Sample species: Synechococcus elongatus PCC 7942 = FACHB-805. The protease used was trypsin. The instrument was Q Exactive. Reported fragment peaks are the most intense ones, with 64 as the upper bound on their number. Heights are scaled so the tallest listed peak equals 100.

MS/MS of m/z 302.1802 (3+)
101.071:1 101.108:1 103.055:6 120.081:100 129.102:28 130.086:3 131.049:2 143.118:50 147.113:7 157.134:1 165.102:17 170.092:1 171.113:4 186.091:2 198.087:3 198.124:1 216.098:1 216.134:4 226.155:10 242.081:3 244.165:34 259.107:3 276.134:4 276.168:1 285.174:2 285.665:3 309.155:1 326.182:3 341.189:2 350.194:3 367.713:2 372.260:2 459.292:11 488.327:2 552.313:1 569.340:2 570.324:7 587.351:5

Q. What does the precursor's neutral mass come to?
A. It is 903.519 Da, since (m/z − 1.00728) × 3 gives that value.

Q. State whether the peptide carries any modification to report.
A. No, nothing to report.

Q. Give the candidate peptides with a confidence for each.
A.
1) GLFQSKPK (99%)

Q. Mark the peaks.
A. 120.081 is Imm-F, 143.118 is a(2), 244.165 is y(2), 129.102 is y(1)-H2O, 459.292 is y(4), 226.155 is y(2)-H2O, 570.324 is y(5)-NH3, 147.113 is y(1), 587.351 is y(5), 276.134 is internal-FQ, 216.134 is internal-SK, 171.113 is b(2), 130.086 is y(1)-NH3, 285.665 is y(5)-NH3++, 198.087 is internal-QS-H2O, 285.174 is y(5)-H2O++, 569.340 is y(5)-H2O, 372.260 is y(3), 367.713 is y(6)++, 101.108 is Imm-K, 101.071 is Imm-Q, 216.098 is internal-QS, 198.124 is internal-SK-H2O

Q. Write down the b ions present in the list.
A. b2.

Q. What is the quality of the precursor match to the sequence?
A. The theoretical m/z is 302.1799, which gives an error of +1.1 ppm.

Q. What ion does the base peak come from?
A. The peak at m/z 120.081 is Imm-F: the immonium ion of phenylalanine.

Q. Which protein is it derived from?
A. Uncharacterized protein (Synpcc7942_0843, Q31PZ5), residues 7 to 14.